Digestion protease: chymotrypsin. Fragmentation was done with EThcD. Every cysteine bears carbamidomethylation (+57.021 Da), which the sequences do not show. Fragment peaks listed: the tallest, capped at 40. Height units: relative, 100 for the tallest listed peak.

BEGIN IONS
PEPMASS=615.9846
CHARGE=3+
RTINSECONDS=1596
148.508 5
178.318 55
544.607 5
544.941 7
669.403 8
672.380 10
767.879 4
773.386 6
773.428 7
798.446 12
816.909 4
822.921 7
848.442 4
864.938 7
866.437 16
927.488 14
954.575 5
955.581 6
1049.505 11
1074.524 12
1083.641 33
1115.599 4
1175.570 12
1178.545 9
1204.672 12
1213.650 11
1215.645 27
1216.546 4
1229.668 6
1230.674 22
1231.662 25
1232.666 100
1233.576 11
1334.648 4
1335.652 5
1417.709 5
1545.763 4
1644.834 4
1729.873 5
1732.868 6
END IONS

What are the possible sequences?
TLPPSREEM[+15.9949]TKNQVSL, 0.99

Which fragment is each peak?
544.61 y14+++, 544.94 y14+++ iso1, 669.40 c6, 672.38 z6, 767.88 y13++, 773.39 c13++, 773.43 z7, 798.45 c7, 822.92 c14++, 864.94 z15++, 866.44 c15++, 927.49 c8, 1049.51 z9, 1074.52 c9, 1175.57 c10, 1178.55 z10, 1334.65 z11, 1335.65 z11+H, 1417.71 c12, 1545.76 c13, 1644.83 c14, 1729.87 z15+H